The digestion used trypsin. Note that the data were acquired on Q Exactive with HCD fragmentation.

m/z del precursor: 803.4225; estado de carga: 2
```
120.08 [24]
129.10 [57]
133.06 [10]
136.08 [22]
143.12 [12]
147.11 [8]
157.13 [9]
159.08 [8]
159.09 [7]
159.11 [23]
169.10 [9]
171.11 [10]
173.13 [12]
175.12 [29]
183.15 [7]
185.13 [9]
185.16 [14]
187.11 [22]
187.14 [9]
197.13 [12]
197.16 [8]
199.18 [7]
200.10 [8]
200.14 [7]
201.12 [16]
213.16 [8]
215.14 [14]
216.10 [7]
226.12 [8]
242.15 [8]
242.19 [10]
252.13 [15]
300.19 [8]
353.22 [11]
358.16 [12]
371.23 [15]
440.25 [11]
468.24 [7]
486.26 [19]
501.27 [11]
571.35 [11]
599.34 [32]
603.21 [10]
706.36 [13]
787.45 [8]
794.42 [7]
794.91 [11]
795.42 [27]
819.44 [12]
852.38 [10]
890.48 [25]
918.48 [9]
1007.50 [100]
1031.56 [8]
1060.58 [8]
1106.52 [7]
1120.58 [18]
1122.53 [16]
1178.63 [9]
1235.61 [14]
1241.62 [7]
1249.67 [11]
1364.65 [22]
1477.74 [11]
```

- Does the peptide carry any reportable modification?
  No, none.

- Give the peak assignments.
  175.12 y1 +R, 795.42 y7, 1007.50 y9 +PD, 1120.58 y10 +L, 1235.61 y11 +D, 1364.65 y12 +E, 1477.74 y13 +L, 242.19 b2 +KL, 371.23 b3 +E, 486.26 b4 +D, 599.34 b5 +L, 353.22 b3-H2O, 571.35 a5, 794.42 precursor-H2O++, 794.91 precursor-NH3++, 358.16 internal-LED, 136.08 immonium Y

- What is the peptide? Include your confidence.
  KLEDLPDAAMAYLR (confidence 99%)

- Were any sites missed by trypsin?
  The count is 1, after K1.

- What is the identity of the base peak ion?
  The peak at m/z 1007.50 is the ion y9, which here means the last 9 residues (PDAAMAYLR), charge 1+.